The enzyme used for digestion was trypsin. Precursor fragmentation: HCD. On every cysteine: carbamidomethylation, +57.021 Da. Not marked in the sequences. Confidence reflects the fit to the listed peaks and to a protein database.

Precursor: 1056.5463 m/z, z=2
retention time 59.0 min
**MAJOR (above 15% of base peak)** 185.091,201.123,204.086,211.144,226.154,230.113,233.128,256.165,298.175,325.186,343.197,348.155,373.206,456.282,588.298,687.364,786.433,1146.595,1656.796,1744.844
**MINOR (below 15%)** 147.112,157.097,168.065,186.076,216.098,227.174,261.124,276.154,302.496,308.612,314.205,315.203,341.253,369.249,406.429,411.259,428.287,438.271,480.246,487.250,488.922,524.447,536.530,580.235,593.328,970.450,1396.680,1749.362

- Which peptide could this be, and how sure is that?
  AALLSPYSYSTTAVVTNPKE
Est. probability: 99%

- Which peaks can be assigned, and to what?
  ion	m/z
internal-SP-28	157.10
internal-SP	185.09
internal-LS	201.12
internal-TN	216.10
internal-PK	226.15
internal-LL	227.17
internal-PY-28	233.13
b3	256.17
internal-PY	261.12
y2	276.15
internal-LSP	298.18
internal-LLS	314.21
a4	341.25
internal-SPY	348.16
b4	369.25
y3	373.21
internal-LLSP	411.26
a5	428.29
b5-18	438.27
b5	456.28
y4	487.25
y5	588.30
y6	687.36
y7	786.43
y11	1146.60
y13	1396.68
y15	1656.80

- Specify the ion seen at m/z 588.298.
  m/z 588.298 is identified as y5, representing the last 5 residues (TNPKE), charge 1+.

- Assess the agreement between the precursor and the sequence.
  We calculate m/z 1056.5466, so the error is -0.3 ppm.